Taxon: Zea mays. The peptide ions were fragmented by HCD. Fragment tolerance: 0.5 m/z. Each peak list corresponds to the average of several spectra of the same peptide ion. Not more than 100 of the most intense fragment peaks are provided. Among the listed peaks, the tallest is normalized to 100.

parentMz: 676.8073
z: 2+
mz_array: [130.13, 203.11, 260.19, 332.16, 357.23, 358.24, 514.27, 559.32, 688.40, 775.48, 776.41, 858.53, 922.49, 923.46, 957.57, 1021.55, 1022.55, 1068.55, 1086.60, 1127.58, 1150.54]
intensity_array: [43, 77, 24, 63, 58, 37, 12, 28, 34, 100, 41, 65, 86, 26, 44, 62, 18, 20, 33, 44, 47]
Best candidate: AMEVM[Oxidation]SEDSPLK
Posterior probability: 99%
Modified residues: oxidation on M5; Monoisotopic mass: 1351.6000 Da; Backbone bonds with an ion: 8 of 11
Fragment annotation:
775.48: y7
922.49: y8
203.11: b2
332.16: b3
1021.55: y9
357.23: y3
1150.54: y10
130.13: y1-NH3
776.41: y7 13C
688.40: y6
559.32: y5
923.46: y8 13C
260.19: y2
1022.55: y9 13C